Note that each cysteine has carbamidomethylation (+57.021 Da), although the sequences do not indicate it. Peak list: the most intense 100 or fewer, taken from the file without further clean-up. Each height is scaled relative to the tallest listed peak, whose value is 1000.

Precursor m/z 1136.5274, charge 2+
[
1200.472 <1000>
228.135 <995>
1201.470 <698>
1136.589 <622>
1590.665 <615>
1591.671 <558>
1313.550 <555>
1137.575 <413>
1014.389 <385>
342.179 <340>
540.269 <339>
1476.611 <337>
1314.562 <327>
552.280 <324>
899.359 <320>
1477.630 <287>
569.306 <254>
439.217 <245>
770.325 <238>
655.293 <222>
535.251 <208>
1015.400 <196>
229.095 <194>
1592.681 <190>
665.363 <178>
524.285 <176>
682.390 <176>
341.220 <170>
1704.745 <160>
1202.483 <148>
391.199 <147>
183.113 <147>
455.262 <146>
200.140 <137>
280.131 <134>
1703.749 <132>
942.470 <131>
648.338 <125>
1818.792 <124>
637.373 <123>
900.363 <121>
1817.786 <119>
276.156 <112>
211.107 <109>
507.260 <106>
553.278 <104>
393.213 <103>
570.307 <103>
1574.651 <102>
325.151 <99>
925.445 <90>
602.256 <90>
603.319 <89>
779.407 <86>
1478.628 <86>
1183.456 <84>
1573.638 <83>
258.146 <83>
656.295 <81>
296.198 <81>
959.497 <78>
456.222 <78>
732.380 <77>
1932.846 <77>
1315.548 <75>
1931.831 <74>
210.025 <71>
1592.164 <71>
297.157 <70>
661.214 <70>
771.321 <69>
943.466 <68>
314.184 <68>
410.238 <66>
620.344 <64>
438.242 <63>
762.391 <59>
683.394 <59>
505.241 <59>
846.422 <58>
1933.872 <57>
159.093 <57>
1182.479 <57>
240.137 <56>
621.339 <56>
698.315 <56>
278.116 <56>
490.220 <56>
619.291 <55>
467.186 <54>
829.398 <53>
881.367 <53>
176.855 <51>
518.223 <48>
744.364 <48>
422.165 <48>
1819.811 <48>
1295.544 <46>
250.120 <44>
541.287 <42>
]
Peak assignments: 276.156 (y2 +EK) | 439.217 (y3 +Y) | 540.269 (y4 +T) | 655.293 (y5 +D) | 770.325 (y6 +D) | 899.359 (y7 +E) | 1014.389 (y8 +D) | 1200.472 (y9 +W) | 1313.550 (y10 +I) | 1476.611 (y11 +Y) | 1590.665 (y12 +N) | 1703.749 (y13 +I) | 1817.786 (y14 +N) | 1931.831 (y15 +N) | 228.135 (b2 +LN) | 341.220 (b3 +L) | 455.262 (b4 +N) | 569.306 (b5 +N) | 682.390 (b6 +I) | 959.497 (b8 +NY) | 258.146 (y2-H2O) | 1183.456 (y9-NH3) | 1295.544 (y10-H2O) | 1573.638 (y12-NH3) | 211.107 (b2-NH3) | 552.280 (b5-NH3) | 665.363 (b6-NH3) | 779.407 (b7-NH3) | 942.470 (b8-NH3) | 200.140 (a2) | 229.095 (internal NN) | 250.120 (internal NY-CO) | 278.116 (internal NY) | 342.179 (internal NLN) | 391.199 (internal INY) | 456.222 (internal NLNN) | 505.241 (internal NINY) | 159.093 (immonium W) | 553.278 (b5-NH3+i) | 570.307 (b5+i) | 656.295 (y5+i) | 683.394 (b6+i) | 900.363 (y7+i) | 943.466 (b8-NH3+i) | 1015.400 (y8+i) | 1201.470 (y9+i) | 1202.483 (y9+2i) | 1314.562 (y10+i) | 1574.651 (y12-NH3+i) | 1591.671 (y12+i) | 1592.681 (y12+2i) | 1704.745 (y13+i) | 1818.792 (y14+i) | 1932.846 (y15+i)
ID: LNLNNINYIWDEDDTYEK (prob. 99%)
Modifications: none | Formula: C101H146N24O36 | Share of listed intensity explained: 72% | Neutral mass: 2271.040 Da

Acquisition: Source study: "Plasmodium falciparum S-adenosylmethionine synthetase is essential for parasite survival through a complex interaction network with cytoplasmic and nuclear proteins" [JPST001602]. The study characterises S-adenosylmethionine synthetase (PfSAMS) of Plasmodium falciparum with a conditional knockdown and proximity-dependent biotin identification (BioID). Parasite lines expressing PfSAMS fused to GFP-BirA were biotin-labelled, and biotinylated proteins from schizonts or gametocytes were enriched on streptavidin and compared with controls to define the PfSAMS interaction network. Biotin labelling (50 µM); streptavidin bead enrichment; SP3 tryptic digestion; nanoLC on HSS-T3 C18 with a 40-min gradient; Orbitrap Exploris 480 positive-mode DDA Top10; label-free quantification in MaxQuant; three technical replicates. Cleavage enzyme: trypsin. Fragmented by HCD.